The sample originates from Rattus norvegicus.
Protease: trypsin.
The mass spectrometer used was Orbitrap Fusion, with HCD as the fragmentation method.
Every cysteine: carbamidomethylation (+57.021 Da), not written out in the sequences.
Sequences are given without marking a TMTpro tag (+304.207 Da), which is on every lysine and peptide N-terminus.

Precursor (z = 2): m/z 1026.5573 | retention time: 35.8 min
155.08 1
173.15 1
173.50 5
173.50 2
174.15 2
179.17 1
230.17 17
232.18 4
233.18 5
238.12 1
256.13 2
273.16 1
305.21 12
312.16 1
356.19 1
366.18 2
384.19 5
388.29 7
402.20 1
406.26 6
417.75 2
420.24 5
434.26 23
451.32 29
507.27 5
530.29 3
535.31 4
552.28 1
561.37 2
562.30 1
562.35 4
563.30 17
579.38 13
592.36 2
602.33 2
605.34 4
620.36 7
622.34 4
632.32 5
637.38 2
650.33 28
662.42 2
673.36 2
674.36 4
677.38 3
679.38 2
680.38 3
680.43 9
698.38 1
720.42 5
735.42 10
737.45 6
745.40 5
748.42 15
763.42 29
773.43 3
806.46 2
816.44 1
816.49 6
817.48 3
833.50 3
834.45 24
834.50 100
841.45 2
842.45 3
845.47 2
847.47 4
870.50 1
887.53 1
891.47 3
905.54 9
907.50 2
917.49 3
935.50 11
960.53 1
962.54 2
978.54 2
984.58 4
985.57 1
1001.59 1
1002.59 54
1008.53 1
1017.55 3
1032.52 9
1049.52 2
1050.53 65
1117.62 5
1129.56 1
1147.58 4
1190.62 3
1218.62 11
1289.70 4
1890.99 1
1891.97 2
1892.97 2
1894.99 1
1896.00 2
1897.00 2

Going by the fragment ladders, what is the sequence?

The precursor is at m/z 1026.5573, its charge is 2+, and its neutral mass is 2051.100 Da.

y-ion series, C-terminus onward, starting at 19.018 (water plus a proton):
y1 451.32: +432.30 = K(+304.21)
y2 579.38: +128.06 = Q
y3 680.43: +101.05 = T
y4 737.45: +57.02 = G
y5 834.50: +97.05 = P
y6 905.54: +71.04 = A
y7 1002.59: +97.05 = P
y8 1117.62: +115.03 = D
y10 1289.70: +172.08 = a gap consistent with A + T
MH+ exceeds the last y ion by 762.41, corresponding to residues left unassigned

In the b series, reading runs from the N-terminus and begins at a proton (1.007):
b1 434.26: +433.25 = E with the terminal +304.21
b2 563.30: +129.04 = E
b3 650.33: +87.03 = S
b4 763.42: +113.09 = L/I
b5 834.45: +71.03 = A
b6 935.50: +101.05 = T
b7 1050.53: +115.03 = D
b8 1147.58: +97.05 = P
b9 1218.62: +71.04 = A

So the match is EESLATDPAPGTQK, and its mass works out to 2051.103 Da. Caveat: nothing in these steps tells L from I.

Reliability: secure
Matched peaks:
155.08  int. PG
238.12  int. PGT-H2O
256.13  int. PGT
305.21  cleaved tag
384.19  int. PGTQ
406.26  a1+
434.26  b1+
451.32  y1+
535.31  a2+
552.28  int. PAPGTQ
561.37  y2-H2O+
562.35  y2-NH3+
563.30  b2+
579.38  y2+
622.34  a3+
632.32  b3-H2O+
650.33  b3+
662.42  y3-H2O+
680.43  y3+
720.42  y4-NH3+
735.42  a4+
737.45  y4+
763.42  b4+
806.46  a5+
816.44  b5-H2O+
816.49  y5-H2O+
817.48  y5-NH3+
834.45  b5+
834.50  y5+
887.53  y6-H2O+
905.54  y6+
907.50  a6+
917.49  b6-H2O+
935.50  b6+
984.58  y7-H2O+
985.57  y7-NH3+
1002.59  y7+
1017.55  prec-H2O++
1032.52  b7-H2O+
1050.53  b7+
1117.62  y8+
1129.56  b8-H2O+
1147.58  b8+
1190.62  a9+
1218.62  b9+
1289.70  y10+